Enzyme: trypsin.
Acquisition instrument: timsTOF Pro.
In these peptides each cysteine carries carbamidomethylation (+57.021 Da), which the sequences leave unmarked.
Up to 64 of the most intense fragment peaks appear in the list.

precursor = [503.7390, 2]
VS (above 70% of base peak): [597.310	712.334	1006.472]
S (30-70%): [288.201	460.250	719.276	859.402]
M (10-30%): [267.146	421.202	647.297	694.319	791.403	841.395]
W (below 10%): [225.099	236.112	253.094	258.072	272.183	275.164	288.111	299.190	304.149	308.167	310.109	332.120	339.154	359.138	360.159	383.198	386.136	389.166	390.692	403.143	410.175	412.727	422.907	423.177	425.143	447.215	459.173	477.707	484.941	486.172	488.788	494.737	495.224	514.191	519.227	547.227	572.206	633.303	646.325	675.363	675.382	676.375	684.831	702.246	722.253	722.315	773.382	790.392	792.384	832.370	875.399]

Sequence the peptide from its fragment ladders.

The uncharged mass of the precursor at m/z 503.7390 (2+) is 1005.463 Da.

y series | from C-terminus | start H2O + H+ (19.018):
y2 288.201: +269.183 = a gap that could be L/I + R
y4 460.250: +172.049 = a gap that could be D + G
y5 597.310: +137.060 = H
y6 712.334: +115.024 = D
y7 859.402: +147.068 = F
Interval from the last y ion to the full peptide (MH+): 147.07 = F

Starting from a proton (1.007), the b series reads from the N-terminus:
b(n) 410.175: +409.168 = a gap (residues unknown)
b(n) 547.227: +137.052 = H
b(n) 719.276: +172.049 = a gap that could be D + G
b(n) 832.370: +113.094 = L/I
How far from the last b ion to MH+ minus water? 156.09 = R

Reading, N- to C-terminus: FFDH[172.049]LR (unresolved stretches are given as masses). L is written for L/I.

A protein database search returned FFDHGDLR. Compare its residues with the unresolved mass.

GD weighs 172.048, for the gap of 172.049.
Total: 1005.467 Da calculated, 1005.463 Da from the precursor.

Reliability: 0.99
Interpreted peaks: 225.10 = internal-DH-CO, 253.09 = internal-DH, 267.15 = a2, 288.20 = y2, 410.18 = b3, 421.20 = y7-H2O 2+, 425.14 = internal-DHGD, 460.25 = y4, 494.74 = precursor-H2O 2+, 495.22 = precursor-NH3 2+, 547.23 = b4, 597.31 = y5, 694.32 = y6-H2O, 712.33 = y6, 719.28 = b6, 832.37 = b7, 841.40 = y7-H2O, 859.40 = y7, 1006.47 = precursor